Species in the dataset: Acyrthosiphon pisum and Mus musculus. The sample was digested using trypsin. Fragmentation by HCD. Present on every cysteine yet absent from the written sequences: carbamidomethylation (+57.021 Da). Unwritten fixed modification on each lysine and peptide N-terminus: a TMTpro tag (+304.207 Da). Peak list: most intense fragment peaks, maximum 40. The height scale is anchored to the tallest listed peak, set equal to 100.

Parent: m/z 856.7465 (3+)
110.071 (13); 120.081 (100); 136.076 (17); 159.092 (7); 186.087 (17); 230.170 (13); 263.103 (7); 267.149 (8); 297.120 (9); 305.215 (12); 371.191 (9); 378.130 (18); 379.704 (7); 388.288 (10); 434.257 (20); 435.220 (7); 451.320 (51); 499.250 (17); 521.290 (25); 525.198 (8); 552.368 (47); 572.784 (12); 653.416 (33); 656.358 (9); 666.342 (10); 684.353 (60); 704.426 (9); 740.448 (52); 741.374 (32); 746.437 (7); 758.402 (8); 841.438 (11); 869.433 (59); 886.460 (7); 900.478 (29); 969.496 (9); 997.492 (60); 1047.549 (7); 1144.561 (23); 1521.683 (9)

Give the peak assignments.
y1 +K at 451.320 | y2 +T at 552.368 | y3 +T at 653.416 | y4 +S at 740.448 | y5 +C at 900.478 | y6 +F at 1047.549 | b1 +E at 434.257 | b2 +S at 521.290 | b3 +Y at 684.353 | b4 +G at 741.374 | b5 +Q at 869.433 | b6 +Q at 997.492 | b7 +F at 1144.561 | b10 +FDD at 1521.683 | y7-18^2 at 572.784 | b3-18 at 666.342 | a3 at 656.358 | a5 at 841.438 | a6 at 969.496 | GQ internal at 186.087 | FD internal at 263.103 | FDD internal at 378.130 | FFDD internal at 525.198 | immonium F at 120.081 | immonium Y at 136.076 | whole tag at 305.215

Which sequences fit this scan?
ESYGQQFFDDFCSTTK (prob. 0.99)

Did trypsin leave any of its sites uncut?
There are none.

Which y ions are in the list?
y1, y2, y3, y4, y5 and y6.

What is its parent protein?
17-beta-hydroxysteroid dehydrogenase type 6 (Hsd17b6, Q9R092, Mus musculus), residues 236 to 251.